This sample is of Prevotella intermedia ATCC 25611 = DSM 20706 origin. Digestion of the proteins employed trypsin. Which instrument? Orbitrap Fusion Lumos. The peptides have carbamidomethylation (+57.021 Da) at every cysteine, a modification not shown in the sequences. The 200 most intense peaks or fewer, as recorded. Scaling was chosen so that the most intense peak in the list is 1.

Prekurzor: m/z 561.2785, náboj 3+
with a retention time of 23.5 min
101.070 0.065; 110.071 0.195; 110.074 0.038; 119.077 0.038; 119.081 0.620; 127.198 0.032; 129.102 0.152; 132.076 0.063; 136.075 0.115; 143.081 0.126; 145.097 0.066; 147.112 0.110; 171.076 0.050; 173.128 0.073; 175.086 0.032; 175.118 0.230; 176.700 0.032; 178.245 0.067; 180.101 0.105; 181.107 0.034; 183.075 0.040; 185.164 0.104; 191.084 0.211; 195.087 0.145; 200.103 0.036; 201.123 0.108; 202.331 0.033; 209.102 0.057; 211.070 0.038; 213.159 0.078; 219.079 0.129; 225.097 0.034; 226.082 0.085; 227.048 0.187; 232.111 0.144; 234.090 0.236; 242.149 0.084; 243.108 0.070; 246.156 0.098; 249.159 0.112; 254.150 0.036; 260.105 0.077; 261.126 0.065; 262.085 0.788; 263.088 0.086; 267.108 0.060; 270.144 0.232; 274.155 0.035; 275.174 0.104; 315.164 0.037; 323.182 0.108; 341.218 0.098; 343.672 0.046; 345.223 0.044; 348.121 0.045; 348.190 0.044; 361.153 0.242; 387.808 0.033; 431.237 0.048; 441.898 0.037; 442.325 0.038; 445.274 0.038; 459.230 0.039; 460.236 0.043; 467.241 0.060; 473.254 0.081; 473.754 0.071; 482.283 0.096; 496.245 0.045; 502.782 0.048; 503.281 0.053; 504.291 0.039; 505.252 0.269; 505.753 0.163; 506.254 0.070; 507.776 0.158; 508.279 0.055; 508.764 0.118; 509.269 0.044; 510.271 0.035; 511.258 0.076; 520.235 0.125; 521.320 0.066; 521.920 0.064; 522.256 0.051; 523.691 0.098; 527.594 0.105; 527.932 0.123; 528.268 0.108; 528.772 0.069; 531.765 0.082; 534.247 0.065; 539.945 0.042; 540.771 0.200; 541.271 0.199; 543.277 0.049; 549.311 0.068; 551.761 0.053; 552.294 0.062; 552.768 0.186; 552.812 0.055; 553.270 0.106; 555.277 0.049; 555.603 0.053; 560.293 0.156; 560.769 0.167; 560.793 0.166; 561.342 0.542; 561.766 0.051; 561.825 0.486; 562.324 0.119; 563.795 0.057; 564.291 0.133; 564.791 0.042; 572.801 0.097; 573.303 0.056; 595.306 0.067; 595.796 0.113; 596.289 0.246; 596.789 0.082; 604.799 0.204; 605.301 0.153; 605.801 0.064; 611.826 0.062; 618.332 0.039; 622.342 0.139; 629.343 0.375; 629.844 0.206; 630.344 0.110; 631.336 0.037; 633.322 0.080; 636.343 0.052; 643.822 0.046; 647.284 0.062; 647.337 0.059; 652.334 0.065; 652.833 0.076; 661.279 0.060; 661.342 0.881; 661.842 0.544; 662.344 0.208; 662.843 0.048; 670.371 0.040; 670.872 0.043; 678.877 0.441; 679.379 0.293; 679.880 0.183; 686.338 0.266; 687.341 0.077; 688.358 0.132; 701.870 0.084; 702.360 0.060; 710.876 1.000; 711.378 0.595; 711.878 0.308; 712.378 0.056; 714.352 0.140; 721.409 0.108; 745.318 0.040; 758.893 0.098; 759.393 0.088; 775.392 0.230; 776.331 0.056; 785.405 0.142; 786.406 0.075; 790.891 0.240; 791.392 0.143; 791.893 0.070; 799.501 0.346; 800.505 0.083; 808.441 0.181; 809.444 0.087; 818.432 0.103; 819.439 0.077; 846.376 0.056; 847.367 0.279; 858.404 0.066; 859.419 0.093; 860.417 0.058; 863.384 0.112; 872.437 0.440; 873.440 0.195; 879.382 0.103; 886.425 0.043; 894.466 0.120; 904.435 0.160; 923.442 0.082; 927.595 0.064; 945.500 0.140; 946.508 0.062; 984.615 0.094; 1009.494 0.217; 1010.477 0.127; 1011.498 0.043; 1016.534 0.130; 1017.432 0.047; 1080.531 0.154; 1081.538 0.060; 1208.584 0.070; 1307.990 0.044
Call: TCVLQAHSVGM[Oxidation]HVAR (0.99)
Mods: oxidation on M11 | Monoisotopic mass: 1680.8188 Da | Explained intensity: 56% | Backbone bonds with an ion: 14 of 14 | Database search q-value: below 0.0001 | Order taken from the database: none
Peaks accounted for: y1 = 175.118, y2 = 246.156, y3 = 345.223, y4 = 482.283, y5^2 = 315.164, y6 = 686.338, y6^2 = 343.672, y7 = 785.405, y8 = 872.437, y9 = 1009.494, y9^2 = 505.252, y10 = 1080.531, y10^2 = 540.771, y11 = 1208.584, y11^2 = 604.799, y12^2 = 661.342, y13^2 = 710.876, y14^2 = 790.891, y14^3 = 527.594, b2 = 262.085, b3 = 361.153, y6-64 = 622.342, y7-64 = 721.409, y8-64 = 808.441, y9-64 = 945.500, y9-64^2 = 473.254, y9-18^2 = 496.245, y10-64 = 1016.534, y10-18^2 = 531.765, y11-64^2 = 572.801, y11-18^2 = 595.796, y11-17^2 = 596.289, y12-64^2 = 629.343, y12-18^2 = 652.334, y12-17^2 = 652.833, y13-64^2 = 678.877, y13-18^2 = 701.870, y13-17^2 = 702.360, y14-64^2 = 758.893, a2 = 234.090, p-64^3 = 539.945, p-18^3 = 555.277, p-17^3 = 555.603, int(AH-28) = 181.107, int(VL-28) = 185.164, int(QA) = 200.103, int(AH) = 209.102, int(VL) = 213.159, int(HS) = 225.097, int(CV-28) = 232.111, int(LQ) = 242.149, int(CV) = 260.105, int(VLQ) = 341.218, Q immonium = 101.070, H immonium = 110.071, b2 M+1 = 263.088, y9-64^2 M+1 = 473.754, y9^2 M+1 = 505.753, y9^2 M+2 = 506.254, y14^3 M+1 = 527.932, y14^3 M+2 = 528.268, y10^2 M+1 = 541.271, y11-64^2 M+1 = 573.303, y11-17^2 M+1 = 596.789, y11^2 M+1 = 605.301, y11^2 M+2 = 605.801, y12-64^2 M+1 = 629.844, y12-64^2 M+2 = 630.344, y12^2 M+1 = 661.842, y12^2 M+2 = 662.344, y12^2 M+3 = 662.843, y13-64^2 M+1 = 679.379, y13-64^2 M+2 = 679.880, y6 M+1 = 687.341, y13^2 M+1 = 711.378, y13^2 M+2 = 711.878, y13^2 M+3 = 712.378, y14-64^2 M+1 = 759.393, y7 M+1 = 786.406, y14^2 M+1 = 791.392, y14^2 M+2 = 791.893, y8-64 M+1 = 809.444, y8 M+1 = 873.440, y9-64 M+1 = 946.508, y10 M+1 = 1081.538
Apparently also in the isolation window: HGKPITLTVR (2+), giving b2 = 195.087, b3 = 323.182, y7 = 799.501, y8 = 927.595, y9 = 984.615